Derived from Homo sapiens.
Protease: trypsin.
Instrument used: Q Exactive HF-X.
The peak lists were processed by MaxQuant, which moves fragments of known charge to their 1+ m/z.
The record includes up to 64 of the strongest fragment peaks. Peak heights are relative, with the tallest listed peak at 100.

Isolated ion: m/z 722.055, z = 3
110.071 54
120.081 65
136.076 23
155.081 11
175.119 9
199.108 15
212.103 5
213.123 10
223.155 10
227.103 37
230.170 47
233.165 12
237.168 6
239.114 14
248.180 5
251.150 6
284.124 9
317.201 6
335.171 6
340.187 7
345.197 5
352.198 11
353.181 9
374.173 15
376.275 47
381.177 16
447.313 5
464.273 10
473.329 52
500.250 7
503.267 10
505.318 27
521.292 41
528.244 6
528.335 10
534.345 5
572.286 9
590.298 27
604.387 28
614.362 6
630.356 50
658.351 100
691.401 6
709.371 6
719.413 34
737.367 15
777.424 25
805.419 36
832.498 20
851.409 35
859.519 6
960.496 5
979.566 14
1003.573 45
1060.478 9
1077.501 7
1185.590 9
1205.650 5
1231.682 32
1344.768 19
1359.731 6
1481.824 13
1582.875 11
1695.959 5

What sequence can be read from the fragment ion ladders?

Since the precursor at m/z 722.055 has charge 3+, its neutral mass is 2163.143 Da.

With water plus a proton (19.018) as the starting point, the y ladder from the C-terminus reads:
y1 376.275: +357.257 = K(+229.16)
y2 505.318: +129.043 = E
y3 604.387: +99.069 = V
y4 719.413: +115.026 = D
y5 832.498: +113.085 = L/I
y6 979.566: +147.068 = F
y 1359.731: +380.165 = a gap, left open
The last y ion falls 804.42 short of MH+, which corresponds to a gap, left open

b series (read from the N-terminus; start 1.007, a proton):
b1 317.201: +316.194 = S with the terminal +229.16
b2 464.273: +147.072 = F
b3 521.292: +57.019 = G
b4 658.351: +137.059 = H
b5 805.419: +147.068 = F
b 1185.590: +380.171 = a gap, left open

Putting the steps together: [+229.1629]-SFGHF{380.171}FLDVEK[+229.1629]. This is not a full sequence. Each L may be isoleucine.

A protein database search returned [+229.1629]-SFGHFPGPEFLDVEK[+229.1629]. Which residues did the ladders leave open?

PGPE accounts for the 380.171 gap (calc. 380.170).
Total: 2163.141 Da calculated, 2163.143 Da from the precursor.

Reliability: 99%
Peak labels:
658.351,b4
120.081,immonium F
110.071,immonium H
630.356,a4
376.275,y1
230.170,intact tag
521.292,b3
227.103,PE internal
805.419,b5
719.413,y4
604.387,y3
505.318,y2
777.424,a5
832.498,y5
381.177,PGPE internal
374.173,PEF internal
199.108,PE-28 internal
979.566,y6
155.081,PG internal
464.273,b2
1185.590,b9
284.124,GPE internal
1359.731,y10
317.201,b1
528.244,PGPEF internal